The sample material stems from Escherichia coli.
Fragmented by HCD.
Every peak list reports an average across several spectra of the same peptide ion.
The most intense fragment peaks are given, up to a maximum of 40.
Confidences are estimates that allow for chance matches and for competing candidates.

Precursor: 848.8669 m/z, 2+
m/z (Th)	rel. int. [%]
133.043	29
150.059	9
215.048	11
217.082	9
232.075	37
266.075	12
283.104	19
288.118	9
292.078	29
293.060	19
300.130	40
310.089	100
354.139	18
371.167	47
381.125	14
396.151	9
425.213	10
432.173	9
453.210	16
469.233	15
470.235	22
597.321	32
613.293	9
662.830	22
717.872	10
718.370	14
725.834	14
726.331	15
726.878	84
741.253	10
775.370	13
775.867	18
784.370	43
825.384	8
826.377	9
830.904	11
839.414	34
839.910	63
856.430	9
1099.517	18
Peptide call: NGQAVGTNTIGSSEAC[+57.0215]M
Estimated confidence: 90%
Other possibilities: -
Mods: carbamidomethylation on C16
Residues whose order the peaks leave open: N1-Q3, G6-I10, G11-E14
Explained peaks:
  150.059 y_1
  310.089 y_2
  381.125 y_3
  741.253 y_7
  300.130 b_3
  371.167 b_4
  470.235 b_5
  292.078 y_2-18
  283.104 b_3-17
  354.139 b_4-17
  453.210 b_5-17
  825.384 b_9-18
  288.118 internal SEA
  133.043 imm C(cam)
  826.377 b_9-18 iso1